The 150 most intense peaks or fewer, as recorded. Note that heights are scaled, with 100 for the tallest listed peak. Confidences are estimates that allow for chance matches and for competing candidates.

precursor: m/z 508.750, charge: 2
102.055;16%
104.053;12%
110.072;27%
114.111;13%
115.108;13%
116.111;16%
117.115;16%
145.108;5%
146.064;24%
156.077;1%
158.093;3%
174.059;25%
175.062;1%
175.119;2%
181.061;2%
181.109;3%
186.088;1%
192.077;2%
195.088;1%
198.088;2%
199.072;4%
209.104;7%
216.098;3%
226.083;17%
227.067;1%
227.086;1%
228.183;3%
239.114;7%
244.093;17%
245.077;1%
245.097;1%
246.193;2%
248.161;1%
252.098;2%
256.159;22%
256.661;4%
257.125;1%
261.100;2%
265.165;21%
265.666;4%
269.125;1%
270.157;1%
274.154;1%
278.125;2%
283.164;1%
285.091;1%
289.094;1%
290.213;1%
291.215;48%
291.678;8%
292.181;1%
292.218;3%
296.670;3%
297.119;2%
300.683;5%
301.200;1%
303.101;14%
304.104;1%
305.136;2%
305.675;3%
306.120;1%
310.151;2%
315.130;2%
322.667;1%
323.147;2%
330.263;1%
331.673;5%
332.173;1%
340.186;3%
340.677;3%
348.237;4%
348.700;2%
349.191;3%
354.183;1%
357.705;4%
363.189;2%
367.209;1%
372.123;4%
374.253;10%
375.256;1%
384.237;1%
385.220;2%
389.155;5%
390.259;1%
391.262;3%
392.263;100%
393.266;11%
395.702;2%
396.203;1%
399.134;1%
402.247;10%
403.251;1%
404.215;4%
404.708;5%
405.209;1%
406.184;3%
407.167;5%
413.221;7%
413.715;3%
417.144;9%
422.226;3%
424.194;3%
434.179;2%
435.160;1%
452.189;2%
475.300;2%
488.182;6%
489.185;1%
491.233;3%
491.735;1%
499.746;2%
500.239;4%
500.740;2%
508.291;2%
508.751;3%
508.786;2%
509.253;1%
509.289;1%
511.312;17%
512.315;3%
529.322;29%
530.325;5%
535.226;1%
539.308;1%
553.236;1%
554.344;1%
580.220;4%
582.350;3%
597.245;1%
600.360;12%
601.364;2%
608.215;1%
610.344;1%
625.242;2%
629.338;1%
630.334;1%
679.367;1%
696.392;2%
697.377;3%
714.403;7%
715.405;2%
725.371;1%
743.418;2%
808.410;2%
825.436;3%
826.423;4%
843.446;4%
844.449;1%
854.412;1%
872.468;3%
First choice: [Acetyl]-MENAHTK[iTRAQ4plex] (99%)
Modifications: acetylation on the N-terminus and an iTRAQ 4-plex tag on K7
Theoretical neutral mass: 1015.4879 Da
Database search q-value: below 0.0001
Protein: Sarcoplasmic/endoplasmic reticulum calcium ATPase 2 (Atp2a2, O55143)
Protein positions: 1-7
Protein's organism: Mus musculus
Peak annotations: {"102.055": "E immonium", "104.053": "M immonium", "110.072": "H immonium", "114.111": "tag reporter", "115.108": "tag reporter", "116.111": "tag reporter", "117.115": "tag reporter", "145.108": "intact tag", "146.064": "a1", "158.093": "NA-CO internal", "174.059": "b1", "175.062": "b1 isotope", "181.109": "AH-CO internal", "186.088": "NA internal", "209.104": "AH internal", "216.098": "EN-CO internal", "226.083": "EN-H2O internal", "227.086": "EN-H2O internal isotope", "239.114": "HT internal", "244.093": "EN internal", "245.097": "EN internal isotope", "285.091": "b2-H2O", "291.215": "y1", "291.678": "y4-H2O(2+)", "292.181": "y4-H2O(2+) isotope", "292.218": "y1 isotope", "297.119": "ENA-H2O internal", "300.683": "y4(2+)", "303.101": "b2", "304.104": "b2 isotope", "310.151": "AHT internal", "315.130": "ENA internal", "323.147": "NAH internal", "348.700": "y5-H2O(2+)", "349.191": "y5-NH3(2+)", "357.705": "y5(2+)", "374.253": "y2-H2O", "375.256": "y2-H2O isotope", "392.263": "y2", "393.266": "y2 isotope", "399.134": "b3-H2O", "413.221": "y6-H2O(2+)", "413.715": "y6-NH3(2+)", "417.144": "b3", "422.226": "y6(2+)", "424.194": "NAHT internal", "452.189": "ENAH internal", "488.182": "b4", "489.185": "b4 isotope", "499.746": "precursor-H2O(2+)", "500.239": "precursor-NH3(2+)", "500.740": "precursor-NH3(2+) isotope", "508.751": "precursor(2+)", "509.253": "precursor(2+) isotope", "511.312": "y3-H2O", "512.315": "y3-H2O isotope", "529.322": "y3", "530.325": "y3 isotope", "582.350": "y4-H2O", "597.245": "a5", "600.360": "y4", "601.364": "y4 isotope", "608.215": "b5-NH3", "625.242": "b5", "696.392": "y5-H2O", "697.377": "y5-NH3", "714.403": "y5", "715.405": "y5 isotope", "825.436": "y6-H2O", "826.423": "y6-NH3", "843.446": "y6", "844.449": "y6 isotope"}

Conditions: Sample source (organism): Mus musculus. The sample: material: sperm; itraq mix: Cmtm4 knockout and wild type. The sample was digested using trypsin. Which instrument? Q Exactive.